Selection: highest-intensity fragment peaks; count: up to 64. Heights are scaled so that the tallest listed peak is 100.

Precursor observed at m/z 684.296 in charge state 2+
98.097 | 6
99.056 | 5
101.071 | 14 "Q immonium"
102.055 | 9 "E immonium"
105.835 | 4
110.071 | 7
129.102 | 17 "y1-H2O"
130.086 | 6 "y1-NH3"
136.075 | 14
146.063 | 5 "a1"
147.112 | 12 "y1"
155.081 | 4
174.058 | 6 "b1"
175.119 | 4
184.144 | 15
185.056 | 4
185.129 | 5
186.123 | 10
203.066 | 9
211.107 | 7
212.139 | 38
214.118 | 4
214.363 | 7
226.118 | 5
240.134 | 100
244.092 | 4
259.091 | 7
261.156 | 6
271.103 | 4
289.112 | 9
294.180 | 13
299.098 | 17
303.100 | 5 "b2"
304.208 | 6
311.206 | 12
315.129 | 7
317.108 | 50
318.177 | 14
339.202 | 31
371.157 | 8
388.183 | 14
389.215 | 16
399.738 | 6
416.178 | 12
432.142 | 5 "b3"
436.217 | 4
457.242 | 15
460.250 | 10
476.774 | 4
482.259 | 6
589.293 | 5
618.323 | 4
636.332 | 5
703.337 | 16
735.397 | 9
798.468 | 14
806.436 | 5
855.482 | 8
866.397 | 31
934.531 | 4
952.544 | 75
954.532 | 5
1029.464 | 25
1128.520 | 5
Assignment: (+42.01)-MEEAC(+58.01)QVQTTK (90%)
Modifications: acetylation on the N-terminus and carboxymethylation on C5
Monoisotopic mass: 1366.5745 Da
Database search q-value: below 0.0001
From protein: Solute carrier family 25 member 12 (SLC25A12, A0A8I3WT12)
Position in protein: 1-11
Organism: Callithrix jacchus
Order not shown by the fragments: A4-T10
Probably co-isolated: DSNVPGPPSSIVAK (2+), giving b2 (203.066), b3 (317.108), b4 (416.178), y8 (798.468), y10 (952.544)

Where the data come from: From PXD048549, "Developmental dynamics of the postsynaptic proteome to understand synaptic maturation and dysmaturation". The study's record names Callithrix jacchus and Mus musculus. Sample details: health: normal; time: adult; extract: postsynaptic density fraction. The digest was prepared with trypsin. Data were collected with HCD fragmentation on Q Exactive HF-X.